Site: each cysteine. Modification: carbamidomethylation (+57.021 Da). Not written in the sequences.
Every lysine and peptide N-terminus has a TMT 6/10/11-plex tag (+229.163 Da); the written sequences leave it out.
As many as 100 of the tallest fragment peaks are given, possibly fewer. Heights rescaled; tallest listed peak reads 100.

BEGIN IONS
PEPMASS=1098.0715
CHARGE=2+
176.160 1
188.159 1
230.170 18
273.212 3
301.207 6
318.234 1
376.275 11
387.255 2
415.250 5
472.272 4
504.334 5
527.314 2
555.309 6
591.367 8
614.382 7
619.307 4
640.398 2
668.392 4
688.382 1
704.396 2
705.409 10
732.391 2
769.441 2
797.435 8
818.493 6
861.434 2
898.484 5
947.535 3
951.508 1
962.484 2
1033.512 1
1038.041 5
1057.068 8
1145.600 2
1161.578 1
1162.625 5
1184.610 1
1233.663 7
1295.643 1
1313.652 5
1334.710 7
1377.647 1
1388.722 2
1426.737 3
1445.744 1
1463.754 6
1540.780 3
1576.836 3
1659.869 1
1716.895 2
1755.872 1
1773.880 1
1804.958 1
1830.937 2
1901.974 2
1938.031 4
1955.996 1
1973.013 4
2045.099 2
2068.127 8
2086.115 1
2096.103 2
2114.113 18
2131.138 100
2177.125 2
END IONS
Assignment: ANGM[+15.9949]IETAQSEINSQK (99%)
Modifications: oxidation on M4
Chemical formula: C85[13C]8H157N23[15N]2O33S
Matched intensity: 49%
Organism: Staphylococcus aureus
Order not shown by the fragments: none
Matched peaks:
m/z 230.170: intact tag
m/z 273.212: a1
m/z 301.207: b1
m/z 376.275: y1
m/z 387.255: a2
m/z 415.250: b2
m/z 472.272: b3
m/z 504.334: y2
m/z 555.309: b4-64
m/z 591.367: y3
m/z 619.307: b4
m/z 668.392: b5-64
m/z 688.382: y4-17
m/z 704.396: a5
m/z 705.409: y4
m/z 732.391: b5
m/z 797.435: b6-64
m/z 818.493: y5
m/z 861.434: b6
m/z 898.484: b7-64
m/z 947.535: y6
m/z 962.484: b7
m/z 1033.512: b8
m/z 1145.600: y8-17
m/z 1161.578: b9
m/z 1162.625: y8
m/z 1184.610: b10-64
m/z 1233.663: y9
m/z 1313.652: b11-64
m/z 1334.710: y10
m/z 1377.647: b11
m/z 1426.737: b12-64
m/z 1445.744: y11-18
m/z 1463.754: y11
m/z 1540.780: b13-64
m/z 1576.836: y12
m/z 1659.869: y13-64
m/z 1716.895: y14-64
m/z 1755.872: b15-64
m/z 1830.937: y15-64

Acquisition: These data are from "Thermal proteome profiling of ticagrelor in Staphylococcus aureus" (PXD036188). The material is from Staphylococcus aureus. Conditions of this sample: tmt mix: ticagrelor doses and temperatures (2D thermal proteome profiling). The proteins had been digested by trypsin. The data come from Q Exactive.